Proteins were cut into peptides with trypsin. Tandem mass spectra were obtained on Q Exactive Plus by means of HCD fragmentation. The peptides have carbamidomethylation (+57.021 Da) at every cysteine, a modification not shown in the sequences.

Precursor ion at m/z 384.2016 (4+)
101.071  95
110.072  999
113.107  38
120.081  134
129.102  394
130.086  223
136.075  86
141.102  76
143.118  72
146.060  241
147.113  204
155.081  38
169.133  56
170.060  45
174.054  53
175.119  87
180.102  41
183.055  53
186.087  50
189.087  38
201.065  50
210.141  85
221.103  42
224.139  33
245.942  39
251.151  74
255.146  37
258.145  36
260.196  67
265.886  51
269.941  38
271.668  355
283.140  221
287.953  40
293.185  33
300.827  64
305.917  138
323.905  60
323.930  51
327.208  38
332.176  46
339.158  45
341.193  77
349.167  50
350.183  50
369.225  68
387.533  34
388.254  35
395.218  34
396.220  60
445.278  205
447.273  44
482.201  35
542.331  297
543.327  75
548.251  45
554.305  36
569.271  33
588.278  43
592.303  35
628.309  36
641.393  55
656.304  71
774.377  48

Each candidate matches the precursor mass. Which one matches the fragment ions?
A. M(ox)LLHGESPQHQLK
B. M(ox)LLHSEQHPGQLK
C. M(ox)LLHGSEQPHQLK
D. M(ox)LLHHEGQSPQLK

B, M(ox)LLHSEQHPGQLK. Matched b and y fragment ions: 5 for A, 7 for B, 4 for C and 4 for D.

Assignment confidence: high, 99%
Assigned peaks: {"Imm-Q": 101.071, "Imm-H": 110.072, "y1-H2O": 129.102, "y1-NH3": 130.086, "y1": 147.113, "y2": 260.196, "y5++": 271.668, "internal-PGQ": 283.140, "y10+++": 387.533, "y3": 388.254, "y4": 445.278, "b4-CH4SO": 447.273, "internal-HSEQ": 482.201, "y5": 542.331}